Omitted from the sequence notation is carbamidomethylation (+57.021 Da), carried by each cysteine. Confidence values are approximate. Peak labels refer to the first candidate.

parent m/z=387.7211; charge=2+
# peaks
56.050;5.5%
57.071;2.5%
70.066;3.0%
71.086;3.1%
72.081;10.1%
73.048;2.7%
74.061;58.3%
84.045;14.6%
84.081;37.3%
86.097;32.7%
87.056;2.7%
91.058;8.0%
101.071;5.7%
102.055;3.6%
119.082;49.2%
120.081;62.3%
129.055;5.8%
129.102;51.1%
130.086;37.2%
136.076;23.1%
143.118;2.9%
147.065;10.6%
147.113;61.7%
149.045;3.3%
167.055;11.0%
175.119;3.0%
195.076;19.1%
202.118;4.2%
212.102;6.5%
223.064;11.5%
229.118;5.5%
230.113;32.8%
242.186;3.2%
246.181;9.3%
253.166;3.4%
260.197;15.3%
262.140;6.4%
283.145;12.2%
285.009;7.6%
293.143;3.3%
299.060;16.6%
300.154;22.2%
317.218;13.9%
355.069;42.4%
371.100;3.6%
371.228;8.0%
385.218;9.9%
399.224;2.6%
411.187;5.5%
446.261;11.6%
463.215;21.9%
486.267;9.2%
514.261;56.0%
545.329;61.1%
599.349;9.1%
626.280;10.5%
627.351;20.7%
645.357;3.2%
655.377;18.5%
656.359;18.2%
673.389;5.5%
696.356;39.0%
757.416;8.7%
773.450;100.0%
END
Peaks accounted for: 147.113 [y1 +K], 246.181 [y2 +V], 317.218 [y3 +A], 446.261 [y4 +E], 545.329 [y5 +V], 673.389 [y6 +Q], 230.113 [b2 +TQ], 129.102 [y1-H2O], 130.086 [y1-NH3], 655.377 [y6-H2O], 656.359 [y6-NH3], 212.102 [b2-H2O], 74.061 [a1], 202.118 [a2], 300.154 [internal VEA], 399.224 [internal VEAV], 72.081 [immonium V], 84.045 [immonium E-H2O], 84.081 [immonium K-NH3], 101.071 [immonium Q], 102.055 [immonium E]
Proposed sequence: TQVEAVK
Reliability: confident, 99%
PTMs: none; Theoretical neutral mass: 773.4283 Da; Explained intensity: 42%; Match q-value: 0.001; Source protein: Flotillin (SAMN05444388_10855, A0A1M5R9L7); Measured neutral mass: 773.428 Da

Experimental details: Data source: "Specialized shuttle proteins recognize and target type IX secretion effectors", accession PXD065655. The sample comes from Flavobacterium johnsoniae. Enzyme: trypsin. Instrument of acquisition: Q Exactive Plus. The peak lists were processed by MaxQuant, which moves fragments of known charge to their 1+ m/z.